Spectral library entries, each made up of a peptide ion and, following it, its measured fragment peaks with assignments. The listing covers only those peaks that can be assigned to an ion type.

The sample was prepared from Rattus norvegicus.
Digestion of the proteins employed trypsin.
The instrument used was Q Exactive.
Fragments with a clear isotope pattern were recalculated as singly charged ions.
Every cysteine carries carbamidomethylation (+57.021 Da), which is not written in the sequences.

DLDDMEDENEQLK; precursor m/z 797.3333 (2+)
129.1019 13 y1-H2O
130.0859 9 y1-NH3
147.1119 10 y1
201.1226 100 a2
229.1173 26 b2
231.0601 5 DD internal
242.1476 5 QL internal
244.0917 6 EN internal
260.1955 9 y2
344.1425 9 b3
370.2433 6 y3-H2O
459.1702 10 b4
631.3424 6 y5
760.3845 10 y6
875.4012 14 y7
1004.4532 13 y8
1135.4894 10 y9
1250.5133 8 y10
1365.5576 10 y11
ID confidence: 0.99

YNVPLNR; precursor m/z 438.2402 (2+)
70.0658 14 imm(P)
72.0813 11 imm(V)
86.0970 8 imm(L/I)
112.0869 5 imm(R-NH3)
136.0756 100 imm(Y)
175.1185 17 y1
250.1174 11 a2
250.1535 10 y4(2+)
261.0862 16 b2-NH3
272.1346 10 y2-NH3
278.1128 65 b2
482.2715 9 y4-NH3
499.2972 81 y4
598.3651 15 y5
ID confidence: 0.98

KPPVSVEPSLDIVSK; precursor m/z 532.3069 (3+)
129.1022 33 y1-H2O
130.0859 7 y1-NH3
147.1121 14 y1
216.1331 9 y2-H2O
226.1546 15 b2
234.1444 37 y2
266.1501 6 PVS-H2O internal
284.1588 7 PVS internal
294.1804 11 PPV internal
316.1502 19 SVE internal
333.2118 17 y3
342.2014 10 LDI internal
381.2135 23 PPVS internal
413.2031 61 SVEP internal
422.2754 10 b4
446.2953 16 y4
480.2807 27 PPVSV internal
491.2964 25 b5-H2O
509.3072 39 b5
526.2869 17 PSLDI internal
561.3215 14 y5
580.3801 6 a6
590.3649 12 b6-H2O
608.3768 40 b6
609.3217 13 PPVSVE internal
625.3539 10 PSLDIV internal
674.4088 24 y6
737.4146 39 b7
761.4391 42 y7
840.4802 6 y8-H2O
858.4910 100 y8
ID confidence: 0.99

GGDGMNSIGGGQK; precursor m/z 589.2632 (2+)
84.0447 23 imm(Q-NH3)
84.0812 65 imm(K-NH3)
86.0968 48 imm(L/I)
87.0557 19 a2
101.0711 16 imm(Q)
104.0529 30 imm(M)
115.0501 35 b2
129.1022 84 y1-H2O
130.0861 21 y1-NH3
147.1120 51 y1
230.0763 30 b3
287.0988 23 b4
332.1903 17 y3
389.2144 17 y4
446.2345 100 y5
559.3143 29 y6
646.3503 38 y7
760.3857 36 y8
ID confidence: 0.90